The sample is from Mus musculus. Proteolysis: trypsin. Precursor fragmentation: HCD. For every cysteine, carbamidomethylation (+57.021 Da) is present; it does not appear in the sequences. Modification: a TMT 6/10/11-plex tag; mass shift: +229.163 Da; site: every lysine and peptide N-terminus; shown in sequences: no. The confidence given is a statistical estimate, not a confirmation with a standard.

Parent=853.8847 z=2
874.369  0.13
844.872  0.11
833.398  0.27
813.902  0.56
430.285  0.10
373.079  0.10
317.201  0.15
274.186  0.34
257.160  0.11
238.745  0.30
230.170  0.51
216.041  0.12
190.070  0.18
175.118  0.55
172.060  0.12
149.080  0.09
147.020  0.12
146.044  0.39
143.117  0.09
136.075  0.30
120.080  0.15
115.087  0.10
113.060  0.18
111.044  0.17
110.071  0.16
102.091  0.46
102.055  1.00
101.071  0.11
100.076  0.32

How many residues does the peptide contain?
It has 11 residues.

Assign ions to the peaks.
175.118 y1 +R, 274.186 y2 +V, 874.369 y6, 317.201 b1 +S, 430.285 b2 +L, 833.398 b5 +CQD, 257.160 y2-NH3, 844.872 precursor-H2O^2, 101.071 immonium Q, 102.055 immonium E, 136.075 immonium Y, 216.041 immonium Y(ph), 230.170 intact tag

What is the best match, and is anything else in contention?
SLCQDVEY(+79.97)EVR [99%]